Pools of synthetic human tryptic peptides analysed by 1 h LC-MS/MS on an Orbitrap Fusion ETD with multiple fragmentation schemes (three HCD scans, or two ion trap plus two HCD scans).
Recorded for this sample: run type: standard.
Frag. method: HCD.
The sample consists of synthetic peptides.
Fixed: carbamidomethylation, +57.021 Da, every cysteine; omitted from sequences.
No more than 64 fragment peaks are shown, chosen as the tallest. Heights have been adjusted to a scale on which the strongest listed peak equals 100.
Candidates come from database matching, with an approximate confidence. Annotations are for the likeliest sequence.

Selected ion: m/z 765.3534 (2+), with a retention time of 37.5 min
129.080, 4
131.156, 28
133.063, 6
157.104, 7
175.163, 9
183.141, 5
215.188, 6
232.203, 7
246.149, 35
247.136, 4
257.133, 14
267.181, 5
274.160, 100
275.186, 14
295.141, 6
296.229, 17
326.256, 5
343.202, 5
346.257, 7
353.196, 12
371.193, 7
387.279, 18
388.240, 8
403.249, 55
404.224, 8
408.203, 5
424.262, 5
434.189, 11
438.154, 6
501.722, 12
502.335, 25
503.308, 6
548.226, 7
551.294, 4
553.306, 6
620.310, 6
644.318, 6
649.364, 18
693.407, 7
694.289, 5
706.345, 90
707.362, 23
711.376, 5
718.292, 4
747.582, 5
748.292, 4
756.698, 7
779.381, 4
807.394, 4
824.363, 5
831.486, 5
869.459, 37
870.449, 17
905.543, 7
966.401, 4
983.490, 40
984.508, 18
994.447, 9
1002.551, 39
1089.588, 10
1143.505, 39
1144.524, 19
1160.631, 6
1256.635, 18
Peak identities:
* 1143.505 = y10
Best match: ICICNYGFVGNGR (low)
Observed mass: 1528.692 Da